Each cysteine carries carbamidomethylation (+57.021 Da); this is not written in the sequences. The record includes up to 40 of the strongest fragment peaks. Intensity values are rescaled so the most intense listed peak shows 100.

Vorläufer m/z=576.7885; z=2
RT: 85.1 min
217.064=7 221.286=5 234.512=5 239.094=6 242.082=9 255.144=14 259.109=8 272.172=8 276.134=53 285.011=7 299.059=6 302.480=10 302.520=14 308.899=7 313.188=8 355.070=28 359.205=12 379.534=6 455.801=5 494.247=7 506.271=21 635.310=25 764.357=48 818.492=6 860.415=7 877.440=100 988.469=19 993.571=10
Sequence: FQLEEFSPR
Chance of being right: 99%
PTMs: none | Formula: C53H77N13O16 | Intensity explained: 70% | Bonds covered: 6 of 8 | Protein: Cell adhesion molecule 4 (CADM4, Q8NFZ8) | Taxon: Homo sapiens | Neutral mass: 1151.562 Da | Residues whose order the peaks leave open: F1-Q2, P8-R9
Annotated peaks: {"255.14": "y2-NH3", "259.11": "b2-NH3", "272.17": "y2", "276.13": "b2", "359.21": "y3", "494.25": "y8-H2O²⁺", "506.27": "y4", "635.31": "y5", "764.36": "y6", "860.42": "y7-NH3", "877.44": "y7", "988.47": "y8-NH3"}

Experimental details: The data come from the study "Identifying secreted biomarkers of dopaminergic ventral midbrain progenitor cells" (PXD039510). The analysed material came from Homo sapiens. Sample conditions: method: label-free LC-MS/MS, Q Exactive HF-X. Protease used: trypsin. The technique used to fragment the peptides was HCD.